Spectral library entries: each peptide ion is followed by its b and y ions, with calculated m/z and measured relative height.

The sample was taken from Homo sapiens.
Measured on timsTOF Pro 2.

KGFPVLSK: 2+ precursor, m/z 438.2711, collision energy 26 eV
543.3501 <1.000>[y5] 642.3973 <0.636>[b6] 690.4185 <0.492>[y6] 529.3133 <0.339>[b5] 234.1448 <0.310>[y2]
747.4399 <0.281>[y7] 333.1921 <0.260>[b3] 446.2973 <0.240>[y4] 729.4294 <0.194>[b7] 430.2449 <0.186>[b4]
347.2289 <0.178>[y3]

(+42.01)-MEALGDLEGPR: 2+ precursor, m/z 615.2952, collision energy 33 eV
743.3682 <1.000>[y7] 856.4523 <0.482>[y8] 374.1380 <0.341>[b3] 927.4894 <0.196>[y9] 571.3198 <0.147>[y5]
686.3468 <0.145>[y6] 303.1009 <0.131>[b2] 1056.5320 <0.121>[y10] 487.2221 <0.107>[b4] 329.1932 <0.103>[y3]
458.2358 <0.102>[y4] 544.2436 <0.073>[b5] 272.1717 <0.065>[y2] 659.2705 <0.044>[b6]

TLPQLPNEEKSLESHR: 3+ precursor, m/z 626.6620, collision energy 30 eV
832.4235 <1.000>[y14++] 728.3686 <0.549>[y6] 719.8679 <0.510>[y12++] 312.1779 <0.272>[y2] 663.3259 <0.267>[y11++]
783.8972 <0.248>[y13++] 528.2525 <0.233>[y4] 440.2504 <0.213>[b4] 553.3344 <0.213>[b5] 641.3365 <0.208>[y5]
399.2099 <0.188>[y3] 1325.6444 <0.149>[y11]

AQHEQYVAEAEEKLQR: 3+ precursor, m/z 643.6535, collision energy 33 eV
586.8171 <1.000>[y10++] 865.4288 <0.883>[y14++] 757.3264 <0.721>[b6] 796.8994 <0.675>[y13++] 337.1619 <0.636>[b3]
873.4789 <0.636>[y7] 501.7644 <0.604>[y8++] 668.3488 <0.578>[y11++] 528.7409 <0.565>[b9++] 416.2616 <0.559>[y3]
673.3992 <0.545>[y5] 428.7010 <0.461>[b7++] 303.1775 <0.448>[y2] 802.4418 <0.448>[y6] 1127.5116 <0.435>[b10]
732.3781 <0.409>[y12++] 564.2595 <0.390>[b10++] 537.2829 <0.383>[y9++] 594.2631 <0.357>[b5] 927.4319 <0.357>[b8]
272.6819 <0.351>[y4++] 1073.5586 <0.344>[y9] 464.2196 <0.338>[b8++] 1002.5214 <0.318>[y8] 544.3566 <0.305>[y4]
1056.4745 <0.266>[b9] 1172.6270 <0.266>[y10] 856.3948 <0.227>[b7] 437.2431 <0.221>[y7++] 757.3495 <0.195>[b13++]
466.2045 <0.065>[b4]